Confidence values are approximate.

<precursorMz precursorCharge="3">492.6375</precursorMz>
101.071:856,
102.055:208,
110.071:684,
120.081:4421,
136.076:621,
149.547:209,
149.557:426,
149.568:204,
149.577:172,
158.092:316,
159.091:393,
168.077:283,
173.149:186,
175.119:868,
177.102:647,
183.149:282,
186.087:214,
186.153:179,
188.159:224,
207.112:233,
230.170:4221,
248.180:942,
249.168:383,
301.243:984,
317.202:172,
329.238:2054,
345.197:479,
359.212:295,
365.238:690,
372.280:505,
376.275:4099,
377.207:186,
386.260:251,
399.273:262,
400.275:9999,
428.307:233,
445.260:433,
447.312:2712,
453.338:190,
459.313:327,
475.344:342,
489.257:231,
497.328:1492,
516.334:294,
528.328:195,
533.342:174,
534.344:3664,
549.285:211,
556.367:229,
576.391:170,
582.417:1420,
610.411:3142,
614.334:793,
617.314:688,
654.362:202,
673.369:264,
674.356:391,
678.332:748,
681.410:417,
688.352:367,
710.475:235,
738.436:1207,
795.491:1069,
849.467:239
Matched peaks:
376.275: y1 +K(tmt)
447.312: y2 +A
534.344: y3 +S
681.410: y4 +F
738.436: y5 +G
329.238: b1 +(tmt)-V
400.275: b2 +A
497.328: b3 +P
610.411: b4 +I
795.491: b6 +QG
516.334: y3-H2O
849.467: y6-NH3
301.243: a1
372.280: a2
582.417: a4
158.092: internal-QG-CO
186.087: internal-QG
101.071: immonium Q
120.081: immonium F
230.170: whole tag
Possible peptides:
1) (tmt)-VAPIQGFSAK(tmt), 0.99
Mods: a TMT 6/10/11-plex tag on the N-terminus and a TMT 6/10/11-plex tag on K10; Chemical formula: C63[13C]8H116N14[15N]2O17; Explained intensity: 73%; Bond coverage: 9 of 9; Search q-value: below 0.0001; Source protein: Cytochrome c oxidase subunit 4 (COX4I1, A0A5G2QPD2); Location: 184-193; Precursor neutral mass: 1474.891 Da; Residues the ladder does not order: none

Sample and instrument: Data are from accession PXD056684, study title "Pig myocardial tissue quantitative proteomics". Sample source (organism): Sus scrofa domesticus. Experimental condition: strain: Large White; material: myocardial tissue. Proteins were digested with trypsin. MS2 spectra: HCD, acquired on Orbitrap Fusion.